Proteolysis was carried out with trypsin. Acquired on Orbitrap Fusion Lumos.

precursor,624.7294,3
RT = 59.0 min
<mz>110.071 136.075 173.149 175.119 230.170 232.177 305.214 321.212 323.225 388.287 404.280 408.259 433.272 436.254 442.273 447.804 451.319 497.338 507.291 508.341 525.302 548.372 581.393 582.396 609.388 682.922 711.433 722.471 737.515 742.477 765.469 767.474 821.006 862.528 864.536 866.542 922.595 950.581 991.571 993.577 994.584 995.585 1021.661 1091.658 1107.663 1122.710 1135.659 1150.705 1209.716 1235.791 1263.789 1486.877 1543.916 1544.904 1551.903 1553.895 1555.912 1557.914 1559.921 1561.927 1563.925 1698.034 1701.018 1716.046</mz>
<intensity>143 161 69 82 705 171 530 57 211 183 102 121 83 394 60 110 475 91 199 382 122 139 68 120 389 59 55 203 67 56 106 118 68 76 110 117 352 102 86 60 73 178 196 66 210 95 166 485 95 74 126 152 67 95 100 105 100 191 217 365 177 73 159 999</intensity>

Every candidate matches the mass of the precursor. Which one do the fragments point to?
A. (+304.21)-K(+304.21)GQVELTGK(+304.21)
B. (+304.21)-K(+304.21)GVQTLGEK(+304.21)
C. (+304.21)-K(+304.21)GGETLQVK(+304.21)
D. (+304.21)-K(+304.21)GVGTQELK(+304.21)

A
Count of matched b and y ions: 13 for A, 7 for B, 4 for C and 4 for D.

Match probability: 0.99
Marked peaks: 305.214 [tag ion] | 451.319 [y1] | 508.341 [y2] | 609.388 [y3] | 682.922 [b7²⁺] | 711.433 [b8²⁺] | 722.471 [y4] | 737.515 [b1] | 922.595 [b3] | 950.581 [y6] | 1021.661 [b4] | 1122.710 [a5] | 1135.659 [y8] | 1150.705 [b5] | 1235.791 [a6] | 1263.789 [b6]